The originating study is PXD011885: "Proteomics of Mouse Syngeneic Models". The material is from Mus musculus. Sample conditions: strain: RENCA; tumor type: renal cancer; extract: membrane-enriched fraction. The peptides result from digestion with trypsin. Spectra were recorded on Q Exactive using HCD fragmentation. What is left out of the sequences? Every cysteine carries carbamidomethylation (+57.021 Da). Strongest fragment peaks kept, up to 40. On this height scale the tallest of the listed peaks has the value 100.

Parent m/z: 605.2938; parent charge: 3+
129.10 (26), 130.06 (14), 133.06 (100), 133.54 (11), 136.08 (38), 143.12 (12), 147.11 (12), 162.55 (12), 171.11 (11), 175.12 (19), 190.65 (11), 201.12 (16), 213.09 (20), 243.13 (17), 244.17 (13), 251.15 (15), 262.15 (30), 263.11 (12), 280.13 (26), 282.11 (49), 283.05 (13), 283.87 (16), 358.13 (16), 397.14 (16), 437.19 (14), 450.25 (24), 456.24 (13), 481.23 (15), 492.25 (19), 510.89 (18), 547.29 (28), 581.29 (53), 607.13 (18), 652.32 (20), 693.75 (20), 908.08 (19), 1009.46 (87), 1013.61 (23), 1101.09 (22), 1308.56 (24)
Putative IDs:
- HIAQMANQDPDSILFN (prob. 99%)
Error: +7.2 ppm
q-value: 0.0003
Protein: H(+)/Cl(-) exchange transporter 5 (Clcn5, Q9WVD4)
Location: 801-816
Residues the ladder does not order: H1-I2, A3-Q4, N7-D9, P10-S12
Interpreted peaks: 133.06 = y1, 251.15 = b2, 263.11 = y2-NH3, 280.13 = y2, 450.25 = b4, 581.29 = b5, 652.32 = b6, 1009.46 = b9, 1308.56 = b12